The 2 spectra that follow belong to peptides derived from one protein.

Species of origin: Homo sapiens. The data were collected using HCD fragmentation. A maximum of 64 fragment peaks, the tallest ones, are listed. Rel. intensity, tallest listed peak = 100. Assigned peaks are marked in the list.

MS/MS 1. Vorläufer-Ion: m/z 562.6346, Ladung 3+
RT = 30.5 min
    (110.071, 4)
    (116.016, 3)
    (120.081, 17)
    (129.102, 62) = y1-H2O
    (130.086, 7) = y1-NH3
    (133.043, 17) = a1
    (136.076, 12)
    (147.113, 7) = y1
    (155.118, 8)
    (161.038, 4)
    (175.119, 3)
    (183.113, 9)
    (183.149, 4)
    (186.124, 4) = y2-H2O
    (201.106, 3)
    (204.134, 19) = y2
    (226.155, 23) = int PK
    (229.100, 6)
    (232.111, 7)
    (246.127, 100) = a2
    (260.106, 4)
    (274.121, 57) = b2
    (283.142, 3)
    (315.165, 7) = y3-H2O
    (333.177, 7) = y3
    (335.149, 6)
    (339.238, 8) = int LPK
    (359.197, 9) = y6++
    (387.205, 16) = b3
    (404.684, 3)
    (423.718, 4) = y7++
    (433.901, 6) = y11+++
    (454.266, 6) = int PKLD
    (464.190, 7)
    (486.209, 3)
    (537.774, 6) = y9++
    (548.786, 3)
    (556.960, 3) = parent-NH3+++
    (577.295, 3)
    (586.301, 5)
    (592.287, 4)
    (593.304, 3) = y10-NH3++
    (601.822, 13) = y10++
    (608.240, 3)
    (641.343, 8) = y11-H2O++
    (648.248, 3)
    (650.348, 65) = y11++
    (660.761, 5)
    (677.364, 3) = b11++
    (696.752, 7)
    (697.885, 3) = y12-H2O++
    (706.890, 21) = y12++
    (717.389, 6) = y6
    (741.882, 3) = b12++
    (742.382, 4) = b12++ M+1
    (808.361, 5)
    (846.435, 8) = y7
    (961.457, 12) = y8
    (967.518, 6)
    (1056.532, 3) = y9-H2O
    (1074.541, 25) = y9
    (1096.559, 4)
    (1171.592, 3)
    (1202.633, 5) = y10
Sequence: C[+57.0215]LLPKLDELRDEGK [confident, 99%]

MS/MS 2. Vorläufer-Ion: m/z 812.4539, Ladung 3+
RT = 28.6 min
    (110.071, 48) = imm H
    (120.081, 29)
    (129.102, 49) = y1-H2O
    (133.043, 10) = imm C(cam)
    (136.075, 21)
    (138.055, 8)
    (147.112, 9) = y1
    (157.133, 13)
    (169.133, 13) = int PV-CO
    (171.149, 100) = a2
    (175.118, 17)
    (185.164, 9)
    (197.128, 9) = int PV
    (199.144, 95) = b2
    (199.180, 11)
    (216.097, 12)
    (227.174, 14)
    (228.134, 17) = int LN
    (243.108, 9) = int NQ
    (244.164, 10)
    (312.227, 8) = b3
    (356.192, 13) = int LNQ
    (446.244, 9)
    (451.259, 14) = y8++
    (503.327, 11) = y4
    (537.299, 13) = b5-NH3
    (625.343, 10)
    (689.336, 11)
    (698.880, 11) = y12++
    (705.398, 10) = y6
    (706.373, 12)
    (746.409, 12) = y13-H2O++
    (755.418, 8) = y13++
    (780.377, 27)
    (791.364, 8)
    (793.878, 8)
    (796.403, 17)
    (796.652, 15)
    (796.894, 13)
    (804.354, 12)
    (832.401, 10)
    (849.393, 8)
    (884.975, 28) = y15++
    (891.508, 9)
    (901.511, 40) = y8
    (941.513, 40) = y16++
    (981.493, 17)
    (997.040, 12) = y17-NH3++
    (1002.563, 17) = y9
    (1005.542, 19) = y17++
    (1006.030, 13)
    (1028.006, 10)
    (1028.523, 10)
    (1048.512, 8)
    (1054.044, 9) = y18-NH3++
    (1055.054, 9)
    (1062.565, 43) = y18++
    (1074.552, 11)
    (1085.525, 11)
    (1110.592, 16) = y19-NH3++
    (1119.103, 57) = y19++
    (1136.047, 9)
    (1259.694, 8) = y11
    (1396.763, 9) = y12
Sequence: VVLNQLC[+57.0215]VLHEKTPVSDRVTK [confident, 99%]

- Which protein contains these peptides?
  Albumin (ALB, P02768).

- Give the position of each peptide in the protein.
  CLLPKLDELRDEGK (201-214), VVLNQLCVLHEKTPVSDRVTK (479-499).

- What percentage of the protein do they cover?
  Coverage = 35/609 residues = 6%.